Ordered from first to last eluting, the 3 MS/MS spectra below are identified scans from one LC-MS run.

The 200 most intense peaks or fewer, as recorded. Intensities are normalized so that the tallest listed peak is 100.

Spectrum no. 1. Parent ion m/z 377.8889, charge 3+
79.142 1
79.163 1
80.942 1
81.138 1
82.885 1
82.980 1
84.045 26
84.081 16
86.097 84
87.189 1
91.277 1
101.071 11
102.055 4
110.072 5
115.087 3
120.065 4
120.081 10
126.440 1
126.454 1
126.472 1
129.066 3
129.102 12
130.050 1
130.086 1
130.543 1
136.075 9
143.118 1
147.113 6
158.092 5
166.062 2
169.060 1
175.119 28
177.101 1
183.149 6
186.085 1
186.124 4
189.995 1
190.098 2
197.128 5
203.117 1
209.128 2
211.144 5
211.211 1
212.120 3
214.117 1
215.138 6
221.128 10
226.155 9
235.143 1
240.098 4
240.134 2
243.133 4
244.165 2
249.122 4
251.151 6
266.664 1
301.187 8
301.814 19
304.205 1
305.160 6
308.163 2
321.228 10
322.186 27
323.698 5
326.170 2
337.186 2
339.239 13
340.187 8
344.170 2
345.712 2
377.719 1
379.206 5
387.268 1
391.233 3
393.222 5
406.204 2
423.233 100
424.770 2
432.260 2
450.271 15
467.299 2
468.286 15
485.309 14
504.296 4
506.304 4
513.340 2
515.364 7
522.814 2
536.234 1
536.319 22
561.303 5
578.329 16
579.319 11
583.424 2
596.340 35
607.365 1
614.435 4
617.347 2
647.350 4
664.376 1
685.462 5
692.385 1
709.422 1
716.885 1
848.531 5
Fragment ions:
  175.12 y1
  322.19 y2
  423.23 y3
  212.12 y3^2
  536.32 y4
  664.38 y5
  226.16 b2
  339.24 b3
  468.29 b4
  596.34 b5
  709.42 b6
  158.09 y1-17
  305.16 y2-17
  406.20 y3-17
  203.12 y3-18^2
  647.35 y5-17
  209.13 b2-17
  321.23 b3-18
  450.27 b4-18
  578.33 b5-18
  579.32 b5-17
  183.15 internal-PL-28
  197.13 internal-IT-18
  211.14 internal-PL
  215.14 internal-IT
  221.13 internal-TF-28
  243.13 internal-LE
  249.12 internal-TF
  340.19 internal-PLE
  84.05 E-18 immonium
  84.08 K-17 immonium
  86.10 L/I immonium
  101.07 Q immonium
  102.06 E immonium
  120.08 F immonium
Match: KPLEQITFR (near certain)
Calculated monoisotopic mass: 1130.6448 Da
Precursor neutral mass: 1130.645 Da

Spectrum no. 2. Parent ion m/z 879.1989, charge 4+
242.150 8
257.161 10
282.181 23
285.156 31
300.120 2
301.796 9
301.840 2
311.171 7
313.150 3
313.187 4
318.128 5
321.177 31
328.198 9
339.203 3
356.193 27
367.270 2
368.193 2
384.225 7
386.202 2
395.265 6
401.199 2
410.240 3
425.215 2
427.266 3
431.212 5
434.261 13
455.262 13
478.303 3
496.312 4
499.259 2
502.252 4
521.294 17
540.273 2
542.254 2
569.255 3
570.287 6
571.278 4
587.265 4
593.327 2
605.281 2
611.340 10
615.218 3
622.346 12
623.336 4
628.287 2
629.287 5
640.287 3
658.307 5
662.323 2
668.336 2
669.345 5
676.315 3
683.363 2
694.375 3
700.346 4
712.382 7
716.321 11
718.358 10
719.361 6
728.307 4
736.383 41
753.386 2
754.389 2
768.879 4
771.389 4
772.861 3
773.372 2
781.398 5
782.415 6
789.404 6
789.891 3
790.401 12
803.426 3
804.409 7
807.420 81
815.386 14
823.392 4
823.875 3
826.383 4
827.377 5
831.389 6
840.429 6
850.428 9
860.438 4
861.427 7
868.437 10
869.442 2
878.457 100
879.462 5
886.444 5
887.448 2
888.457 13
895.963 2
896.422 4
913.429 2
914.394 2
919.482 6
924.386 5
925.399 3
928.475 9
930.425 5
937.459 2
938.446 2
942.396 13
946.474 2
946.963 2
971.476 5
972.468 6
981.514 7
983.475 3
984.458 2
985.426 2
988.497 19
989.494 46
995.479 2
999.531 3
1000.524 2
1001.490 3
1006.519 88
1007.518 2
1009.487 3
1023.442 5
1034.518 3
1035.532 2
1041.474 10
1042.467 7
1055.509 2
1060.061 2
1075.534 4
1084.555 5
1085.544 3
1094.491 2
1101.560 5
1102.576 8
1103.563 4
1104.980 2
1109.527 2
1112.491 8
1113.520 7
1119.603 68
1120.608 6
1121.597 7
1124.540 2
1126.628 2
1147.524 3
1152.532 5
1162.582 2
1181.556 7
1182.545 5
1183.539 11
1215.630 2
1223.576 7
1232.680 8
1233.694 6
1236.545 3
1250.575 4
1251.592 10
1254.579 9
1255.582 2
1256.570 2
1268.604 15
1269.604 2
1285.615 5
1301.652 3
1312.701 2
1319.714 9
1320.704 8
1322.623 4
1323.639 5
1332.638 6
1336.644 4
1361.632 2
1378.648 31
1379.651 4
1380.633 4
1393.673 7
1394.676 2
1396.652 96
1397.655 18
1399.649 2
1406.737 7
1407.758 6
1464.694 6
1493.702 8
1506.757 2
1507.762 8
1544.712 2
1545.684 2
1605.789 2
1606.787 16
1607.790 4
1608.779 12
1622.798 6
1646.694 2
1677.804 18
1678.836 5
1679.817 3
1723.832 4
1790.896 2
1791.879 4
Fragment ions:
  321.18 y3
  434.26 y4
  521.29 y5
  622.35 y6
  736.38 y7
  807.42 y8
  1006.52 y10
  1119.60 y11
  1232.68 y12
  1319.71 y13
  1406.74 y14
  1622.80 y16
  285.16 b4
  356.19 b5
  455.26 b6
  570.29 b7
  669.35 b8
  919.48 b10
  1034.52 b11
  1181.56 b12
  1268.60 b13
  1396.65 b14
  1493.70 b15
  1606.79 b16
  1677.80 b17
  1790.90 b18
  895.96 b18^2
  946.47 b19^2
  789.40 y8-18
  790.40 y8-17
  860.44 y9-18
  861.43 y9-17
  431.21 y9-17^2
  988.50 y10-18
  989.49 y10-17
  1102.58 y11-17
  1605.79 y16-17
  1250.58 b13-18
  1378.65 b14-18
  995.48 b20-17^2
  257.16 a4
  328.20 a5
  427.27 a6
  242.15 internal-LQ
  282.18 internal-PIA
  300.12 internal-TDT-18
  313.15 internal-SQP
  313.19 internal-LQA
  318.13 internal-TDT
  339.20 internal-QPI
  384.23 internal-LQAA
  395.27 internal-PIAL
  410.24 internal-QPIA
  496.31 internal-PIALT
  611.34 internal-PIALTD
  1007.52 y10 iso1
  1120.61 y11 iso1
  1233.69 y12 iso1
  1269.60 b13 iso1
  1379.65 b14-18 iso1
  1397.66 b14 iso1
  1607.79 b16 iso1
Match: AAAAAVDVLHDM(ox)SQPIALTDTSSLLQAANTSLSSK (near certain)
Calculated monoisotopic mass: 3512.7668 Da
Precursor neutral mass: 3512.766 Da

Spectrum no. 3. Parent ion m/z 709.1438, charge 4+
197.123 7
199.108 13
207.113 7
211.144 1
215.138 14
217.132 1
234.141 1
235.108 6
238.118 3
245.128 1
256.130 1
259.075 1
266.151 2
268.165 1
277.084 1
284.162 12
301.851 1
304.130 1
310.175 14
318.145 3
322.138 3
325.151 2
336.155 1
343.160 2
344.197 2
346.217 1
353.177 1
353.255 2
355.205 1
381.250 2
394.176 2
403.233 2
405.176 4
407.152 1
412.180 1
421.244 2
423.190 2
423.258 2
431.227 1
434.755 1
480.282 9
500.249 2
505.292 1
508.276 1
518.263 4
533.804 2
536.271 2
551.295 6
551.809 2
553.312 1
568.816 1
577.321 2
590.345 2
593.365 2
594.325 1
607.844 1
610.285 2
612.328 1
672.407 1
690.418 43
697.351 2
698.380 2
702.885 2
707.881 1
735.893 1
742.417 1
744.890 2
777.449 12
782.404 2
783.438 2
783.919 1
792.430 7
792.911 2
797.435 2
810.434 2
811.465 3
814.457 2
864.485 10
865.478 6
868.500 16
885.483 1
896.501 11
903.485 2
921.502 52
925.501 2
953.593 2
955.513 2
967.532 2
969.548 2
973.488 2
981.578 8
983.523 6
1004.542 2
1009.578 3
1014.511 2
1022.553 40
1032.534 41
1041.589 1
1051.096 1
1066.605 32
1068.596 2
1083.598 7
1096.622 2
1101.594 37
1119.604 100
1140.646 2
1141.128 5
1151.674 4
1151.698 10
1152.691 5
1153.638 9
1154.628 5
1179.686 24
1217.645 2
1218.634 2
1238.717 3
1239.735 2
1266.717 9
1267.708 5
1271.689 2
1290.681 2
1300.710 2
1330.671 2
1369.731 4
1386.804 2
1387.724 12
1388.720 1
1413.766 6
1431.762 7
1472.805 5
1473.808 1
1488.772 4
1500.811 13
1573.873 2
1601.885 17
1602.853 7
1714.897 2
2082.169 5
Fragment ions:
  310.18 y2
  423.26 y3
  480.28 y4
  593.37 y5
  690.42 y6
  777.45 y7
  864.49 y8
  921.50 y9
  1022.55 y10
  1119.60 y11
  215.14 b2
  536.27 b5
  1431.76 b13
  903.49 y9-18
  1004.54 y10-18
  1101.59 y11-18
  551.30 y11-18^2
  607.84 y12-18^2
  1271.69 y13-18
  2082.17 y20-18
  1041.59 y20-18^2
  1140.65 y22-18^2
  1141.13 y22-17^2
  284.16 b3-18
  431.23 b4-18
  518.26 b5-18
  1413.77 b13-18
  792.43 b15-18^2
  508.28 a5
  199.11 internal-PT
  207.11 internal-SF-28
  211.14 internal-LP
  217.13 internal-PF-28
  235.11 internal-SF
  238.12 internal-PTG-18
  245.13 internal-PF
  256.13 internal-PTG
  268.17 internal-GLP
  304.13 internal-SFS-18
  318.15 internal-TSF-18
  322.14 internal-SFS
  336.16 internal-TSF
  343.16 internal-PTGS
  344.20 internal-PFV
  381.25 internal-LGLP
  423.19 internal-TSFS
  553.31 internal-PTPTR
Match: ITSFSPTPTRPFVLGLPTGSSPLGIYK (near certain)
Calculated monoisotopic mass: 2832.5426 Da
Precursor neutral mass: 2832.546 Da

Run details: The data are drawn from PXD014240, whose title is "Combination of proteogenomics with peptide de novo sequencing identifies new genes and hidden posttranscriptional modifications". The specimen is from Sordaria macrospora. Sample conditions: strain: R19027 (wild type); genotype: wild type; genome: PRJNA391581; material: mycelium; time: 7 days; medium: BMM liquid medium; method: trypsin digestion, pH 8. Protein digestion was performed with trypsin.